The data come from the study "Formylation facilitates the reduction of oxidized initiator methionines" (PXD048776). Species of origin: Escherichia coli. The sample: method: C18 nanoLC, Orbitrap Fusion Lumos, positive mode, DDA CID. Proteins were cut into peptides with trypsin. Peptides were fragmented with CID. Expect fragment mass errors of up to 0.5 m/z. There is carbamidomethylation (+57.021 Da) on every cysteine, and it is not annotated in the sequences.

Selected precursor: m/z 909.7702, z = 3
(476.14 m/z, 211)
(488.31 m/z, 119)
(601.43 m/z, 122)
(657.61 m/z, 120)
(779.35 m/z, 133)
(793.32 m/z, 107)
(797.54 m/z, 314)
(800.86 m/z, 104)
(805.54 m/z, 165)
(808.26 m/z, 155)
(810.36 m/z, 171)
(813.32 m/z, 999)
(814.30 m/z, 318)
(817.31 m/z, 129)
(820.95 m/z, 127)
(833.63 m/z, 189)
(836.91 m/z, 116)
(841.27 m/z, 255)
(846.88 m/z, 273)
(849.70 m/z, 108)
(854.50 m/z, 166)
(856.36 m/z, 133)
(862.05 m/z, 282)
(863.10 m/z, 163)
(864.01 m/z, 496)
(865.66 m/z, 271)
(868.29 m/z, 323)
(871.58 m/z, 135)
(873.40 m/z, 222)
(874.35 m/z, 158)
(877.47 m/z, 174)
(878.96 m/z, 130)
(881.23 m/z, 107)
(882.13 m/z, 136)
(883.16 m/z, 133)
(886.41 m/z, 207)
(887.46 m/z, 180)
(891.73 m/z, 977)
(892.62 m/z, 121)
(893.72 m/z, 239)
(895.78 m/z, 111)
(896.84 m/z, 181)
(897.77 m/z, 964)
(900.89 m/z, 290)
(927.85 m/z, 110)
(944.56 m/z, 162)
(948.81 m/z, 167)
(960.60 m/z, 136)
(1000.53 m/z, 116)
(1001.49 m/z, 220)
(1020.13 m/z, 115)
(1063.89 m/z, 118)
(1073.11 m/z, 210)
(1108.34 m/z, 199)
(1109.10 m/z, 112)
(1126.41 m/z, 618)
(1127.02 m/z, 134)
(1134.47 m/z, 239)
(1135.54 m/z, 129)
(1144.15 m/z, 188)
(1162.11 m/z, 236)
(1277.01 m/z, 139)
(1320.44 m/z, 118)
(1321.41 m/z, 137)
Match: GLAYAPYADLVW[Oxidation]CETSTPDLELAR, 30%; else something else, 70%
Peak assignments: 476.14 b5; 488.31 y4; 601.43 y5; 797.54 y13++; 813.32 y7; 814.30 y7 isotope; 846.88 y14++; 864.01 b15++; 1001.49 y9; 1063.89 b19++; 1126.41 y19++; 1134.47 b11; 1135.54 b11 isotope; 1162.11 y20++; 1277.01 b23++